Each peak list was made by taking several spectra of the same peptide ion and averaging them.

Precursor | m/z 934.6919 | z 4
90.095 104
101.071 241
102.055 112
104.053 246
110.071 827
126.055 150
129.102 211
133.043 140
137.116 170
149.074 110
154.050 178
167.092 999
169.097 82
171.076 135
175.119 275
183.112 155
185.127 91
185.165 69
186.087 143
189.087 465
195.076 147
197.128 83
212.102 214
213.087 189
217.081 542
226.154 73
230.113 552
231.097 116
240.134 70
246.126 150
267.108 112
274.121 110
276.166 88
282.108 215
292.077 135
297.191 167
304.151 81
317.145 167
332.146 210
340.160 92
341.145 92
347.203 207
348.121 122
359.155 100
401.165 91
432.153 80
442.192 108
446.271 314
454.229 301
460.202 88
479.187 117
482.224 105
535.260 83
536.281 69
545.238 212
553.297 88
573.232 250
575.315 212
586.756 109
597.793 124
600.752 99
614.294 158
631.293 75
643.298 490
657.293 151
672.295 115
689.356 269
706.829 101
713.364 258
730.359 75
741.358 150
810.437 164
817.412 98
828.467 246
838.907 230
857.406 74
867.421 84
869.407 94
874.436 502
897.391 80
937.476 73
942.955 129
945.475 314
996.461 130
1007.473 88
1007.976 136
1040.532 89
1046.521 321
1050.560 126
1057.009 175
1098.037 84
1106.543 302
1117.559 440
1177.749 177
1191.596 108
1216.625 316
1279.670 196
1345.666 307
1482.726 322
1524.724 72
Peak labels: 101.071: Imm-Q, 102.055: Imm-E, 104.053: Imm-M, 110.071: Imm-H, 133.043: Imm-C(cam), 175.119: y1, 212.102: internal TAG-H2O, 230.113: internal TAG, 276.166: y2, 347.203: y3, 348.121: internal SEM, 446.271: y4, 575.315: y5, 689.356: y6, 817.412: y7, 857.406: y8-NH3, 867.421: y24³⁺, 874.436: y8, 945.475: y9, 1046.521: y10, 1117.559: y11, 1216.625: y12, 1345.666: y13, 1482.726: y14
Sequences that fit:
1. RSEMC(cam)LVMEQM(ox)GLVVEAHHHEVATAGQNEVATR [45%]
2. RSEMC(cam)LVM(ox)EQMGLVVEAHHHEVATAGQNEVATR [35%]
3. RSEM(ox)C(cam)LVMEQMGLVVEAHHHEVATAGQNEVATR [20%]

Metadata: The material is from Escherichia coli. Fragment ions were generated by HCD.